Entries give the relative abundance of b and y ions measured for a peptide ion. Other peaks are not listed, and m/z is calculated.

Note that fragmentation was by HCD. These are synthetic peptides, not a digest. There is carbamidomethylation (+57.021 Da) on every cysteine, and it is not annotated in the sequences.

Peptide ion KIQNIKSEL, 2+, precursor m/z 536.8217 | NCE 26
132.102: 9 <y_1+>
242.186: 22 <b_2+>
261.145: 9 <y_2+>
348.177: 19 <y_3+>
370.245: 15 <b_3+>
406.753: 9 <b_7++>
471.274: 100 <b_8++>
472.774: 6 <y_8++>
476.271: 30 <y_4+>
484.288: 9 <b_4+>
589.356: 12 <y_5+>
597.372: 54 <b_5+>
703.398: 26 <y_6+>
725.467: 46 <b_6+>
812.499: 16 <b_7+>
831.457: 63 <y_7+>
941.541: 7 <b_8+>
944.541: 42 <y_8+>

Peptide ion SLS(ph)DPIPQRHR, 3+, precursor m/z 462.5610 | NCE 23
175.119: 3 <y_1+>
201.123: 31 <b_2+>
347.199: 12 <y_5++>
368.122: 3 <b_3+>
403.741: 2 <y_6++>
452.267: 82 <y_7++>
483.149: 4 <b_4+>
509.781: 16 <y_8++>
593.280: 100 <y_9++>

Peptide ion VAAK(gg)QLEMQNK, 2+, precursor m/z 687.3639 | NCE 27
171.113: 39 <b_2+>
242.150: 20 <b_3+>
261.156: 51 <y_2+>
484.288: 23 <b_4+>
520.255: 51 <y_4+>
566.793: 53 <y_8++>
602.311: 100 <y_9++>
637.830: 36 <y_10++>
649.297: 37 <y_5+>
762.381: 54 <y_6+>
890.440: 98 <y_7+>
985.514: 23 <b_8+>
1132.578: 20 <y_8+>
1203.615: 31 <y_9+>

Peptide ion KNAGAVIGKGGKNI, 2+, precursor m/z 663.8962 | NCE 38
243.145: 70 <b_2+>
246.145: 17 <y_2+>
314.182: 23 <b_3+>
374.240: 13 <y_3+>
431.261: 10 <y_4+>
442.241: 23 <b_5+>
488.283: 30 <y_5+>
541.327: 63 <b_12++>
598.349: 13 <b_13++>
616.378: 33 <y_6+>
654.393: 30 <b_7+>
673.399: 100 <y_7+>
711.415: 13 <b_8+>
786.483: 70 <y_8+>
839.510: 17 <b_9+>
885.552: 30 <y_9+>
953.553: 20 <b_11+>
956.589: 10 <y_10+>
1013.610: 23 <y_11+>
1081.648: 3 <b_12+>
1084.647: 30 <y_12+>
1198.690: 23 <y_13+>

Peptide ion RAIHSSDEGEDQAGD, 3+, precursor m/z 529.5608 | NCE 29
134.045: 43 <y_1+>
191.066: 53 <y_2+>
262.103: 9 <y_3+>
384.193: 7 <b_7++>
448.715: 9 <b_8++>
477.225: 15 <b_9++>
541.747: 48 <b_10++>
565.320: 15 <b_5+>
599.260: 100 <b_11++>
652.353: 6 <b_6+>
663.289: 63 <b_12++>
698.808: 13 <b_13++>
767.379: 6 <b_7+>
896.422: 5 <b_8+>
1082.486: 5 <b_10+>
1197.513: 9 <b_11+>

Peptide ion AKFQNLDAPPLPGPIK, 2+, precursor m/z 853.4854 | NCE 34
147.113: 6 <y_1+>
200.139: 15 <b_2+>
260.197: 1 <y_2+>
347.208: 10 <b_3+>
357.250: 13 <y_3+>
409.760: 1 <y_8++>
414.271: 11 <y_4+>
475.266: 7 <b_4+>
511.324: 100 <y_5+>
589.309: 2 <b_5+>
624.408: 4 <y_6+>
702.393: 4 <b_6+>
721.461: 9 <y_7+>
817.420: 6 <b_7+>
817.967: 2 <y_15++>
818.513: 68 <y_8+>
888.457: 7 <b_8+>
889.551: 23 <y_9+>
985.510: 1 <b_9+>
1004.578: 18 <y_10+>
1117.662: 8 <y_11+>
1195.647: 6 <b_11+>
1231.704: 11 <y_12+>
1359.763: 3 <y_13+>
1506.832: 4 <y_14+>

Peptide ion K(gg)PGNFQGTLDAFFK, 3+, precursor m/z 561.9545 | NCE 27
147.113: 8 <y_1+>
294.181: 11 <y_2+>
329.669: 13 <b_5++>
340.198: 5 <b_2+>
370.703: 5 <y_6++>
393.698: 17 <b_6++>
421.226: 4 <y_7++>
422.209: 3 <b_7++>
441.250: 11 <y_3+>
472.733: 4 <b_8++>
511.262: 41 <b_4+>
512.287: 22 <y_4+>
513.766: 4 <y_9++>
529.275: 3 <b_9++>
627.314: 53 <y_5+>
658.331: 33 <b_5+>
740.398: 43 <y_6+>
786.389: 14 <b_6+>
841.445: 20 <y_7+>
843.411: 10 <b_7+>
898.467: 100 <y_8+>
944.458: 5 <b_8+>
1026.526: 4 <y_9+>

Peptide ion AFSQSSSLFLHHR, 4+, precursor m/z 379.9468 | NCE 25
175.119: 31 <y_1+>
219.113: 43 <b_2+>
225.122: 21 <y_3++>
281.664: 17 <y_4++>
306.145: 13 <b_3+>
312.178: 40 <y_2+>
355.198: 61 <y_5++>
411.740: 38 <y_6++>
434.203: 6 <b_4+>
449.237: 69 <y_3+>
455.256: 100 <y_7++>
498.772: 45 <y_8++>
521.235: 4 <b_5+>
542.288: 30 <y_9++>
562.321: 50 <y_4+>
709.389: 52 <y_5+>
822.473: 3 <y_6+>
909.505: 2 <y_7+>